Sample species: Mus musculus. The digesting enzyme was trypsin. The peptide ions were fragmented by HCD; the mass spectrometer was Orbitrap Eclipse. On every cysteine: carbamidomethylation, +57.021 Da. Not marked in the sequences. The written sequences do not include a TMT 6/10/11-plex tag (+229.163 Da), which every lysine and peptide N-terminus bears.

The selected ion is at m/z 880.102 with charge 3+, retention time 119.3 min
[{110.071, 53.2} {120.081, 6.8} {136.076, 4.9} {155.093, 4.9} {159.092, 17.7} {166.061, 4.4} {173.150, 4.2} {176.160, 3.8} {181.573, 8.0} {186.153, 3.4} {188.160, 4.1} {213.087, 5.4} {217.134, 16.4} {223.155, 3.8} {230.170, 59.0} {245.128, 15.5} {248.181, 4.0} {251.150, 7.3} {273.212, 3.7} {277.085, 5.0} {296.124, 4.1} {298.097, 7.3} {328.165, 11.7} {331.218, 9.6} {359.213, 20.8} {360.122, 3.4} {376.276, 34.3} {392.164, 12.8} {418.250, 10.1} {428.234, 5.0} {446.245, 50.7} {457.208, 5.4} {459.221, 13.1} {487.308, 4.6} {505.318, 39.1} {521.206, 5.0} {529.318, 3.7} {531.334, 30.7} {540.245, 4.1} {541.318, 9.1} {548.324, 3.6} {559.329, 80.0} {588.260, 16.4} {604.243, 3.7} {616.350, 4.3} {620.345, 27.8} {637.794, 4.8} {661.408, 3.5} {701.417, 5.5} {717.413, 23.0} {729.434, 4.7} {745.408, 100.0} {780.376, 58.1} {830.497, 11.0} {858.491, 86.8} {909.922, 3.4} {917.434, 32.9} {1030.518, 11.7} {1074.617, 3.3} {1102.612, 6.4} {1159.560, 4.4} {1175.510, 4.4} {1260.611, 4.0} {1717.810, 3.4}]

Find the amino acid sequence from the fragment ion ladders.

A precursor at m/z 880.102 with charge 3+ means a neutral mass of 2637.284 Da.

y ions, from the C-terminus, starting at water plus a proton (19.018):
y1 376.276: +357.258 = K(+229.16)
y2 505.318: +129.042 = E
y3 620.345: +115.027 = D
y4 780.376: +160.031 = C(+57.02)
y5 917.434: +137.058 = H
y6 1030.518: +113.084 = L/I
y7 1159.560: +129.042 = E
y8 1260.611: +101.051 = T
The whole peptide (MH+) lies 1377.68 above the last y ion, matching a stretch of undetermined residues

b series, read from the N-terminus, beginning at a proton (1.007):
b1 359.213: +358.206 = E with the terminal +229.16
b2 446.245: +87.032 = S
b3 559.329: +113.084 = L/I
b4 745.408: +186.079 = W
b5 858.491: +113.083 = L/I
b7 1102.612: +244.121 = a gap that may be F + P, or L/I + M (this step gives no order)

b 1102.612 plus y 1260.611 differs from the neutral mass plus two protons by 276.08 = a gap that may be E + M(+15.99) (this step gives no order)

These steps get as far as ESLWL<244.121><276.08>TELHCDEK, leaving the gaps open. Leu and Ile weigh the same, so both are written L.

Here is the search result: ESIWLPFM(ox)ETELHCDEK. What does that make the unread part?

244.121 Da is PF, whose residues add up to 244.121.
276.08 Da is M(ox)E, whose residues add up to 276.078.
Total: 2637.286 Da calculated, 2637.284 Da from the precursor.

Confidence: 0.99
Ions assigned: H immonium 110.07 | F immonium 120.08 | W immonium 159.09 | internal PF-CO 217.13 | internal LH-CO 223.16 | tag ion 230.17 | internal PF 245.13 | internal LH 251.15 | internal M(ox)E 277.09 | internal HC 298.10 | a1 331.22 | b1 359.21 | y1 376.28 | internal PFM(ox) 392.16 | a2 418.25 | b2-H2O 428.23 | b2 446.25 | y5²⁺ 459.22 | y2-H2O 487.31 | y2 505.32 | internal PFM(ox)E 521.21 | a3 531.33 | b3-H2O 541.32 | b3 559.33 | y3 620.35 | a4 717.41 | b4 745.41 | y4 780.38 | a5 830.50 | b5 858.49 | y5 917.43 | y6 1030.52 | a7 1074.62 | b7 1102.61 | y7 1159.56 | y8 1260.61